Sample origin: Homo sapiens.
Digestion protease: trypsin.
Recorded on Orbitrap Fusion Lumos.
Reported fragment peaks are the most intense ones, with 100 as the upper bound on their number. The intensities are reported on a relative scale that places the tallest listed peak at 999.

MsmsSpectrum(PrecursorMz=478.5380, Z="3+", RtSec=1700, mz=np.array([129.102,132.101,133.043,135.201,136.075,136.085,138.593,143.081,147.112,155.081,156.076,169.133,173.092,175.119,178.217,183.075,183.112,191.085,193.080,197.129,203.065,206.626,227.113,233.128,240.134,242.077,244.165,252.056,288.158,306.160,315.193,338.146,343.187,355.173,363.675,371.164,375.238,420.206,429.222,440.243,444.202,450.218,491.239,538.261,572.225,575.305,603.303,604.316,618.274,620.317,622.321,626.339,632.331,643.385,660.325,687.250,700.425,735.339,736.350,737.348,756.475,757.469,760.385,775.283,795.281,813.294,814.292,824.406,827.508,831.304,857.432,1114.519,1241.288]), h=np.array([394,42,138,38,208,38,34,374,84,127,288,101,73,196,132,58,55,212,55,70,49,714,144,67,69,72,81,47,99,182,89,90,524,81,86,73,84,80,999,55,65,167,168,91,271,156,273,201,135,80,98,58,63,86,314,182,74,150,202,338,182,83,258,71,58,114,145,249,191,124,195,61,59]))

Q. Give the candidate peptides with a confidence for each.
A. RWPYGSDGC[Carbamidomethyl]QAH
Estimated confidence: very high
Other contenders: n/a

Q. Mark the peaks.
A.
ion	m/z
b2	343.187
b5	660.325
y1	156.076
b4	603.303
y5	572.225
Y immonium	136.075
y6	687.250
a4	575.305
y2	227.113
C(cam) immonium	133.043
y8	831.304
y8-H2O	813.294
y3-NH3	338.146
a2	315.193
y3	355.173
a5	632.331
b3	440.243

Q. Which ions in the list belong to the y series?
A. y1, y2, y3, y5, y6 and y8.

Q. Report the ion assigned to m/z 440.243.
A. Peak at m/z 440.243, assigned b3: the first 3 residues (RWP), charge 1+.

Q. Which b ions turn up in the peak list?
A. b2, b3, b4 and b5.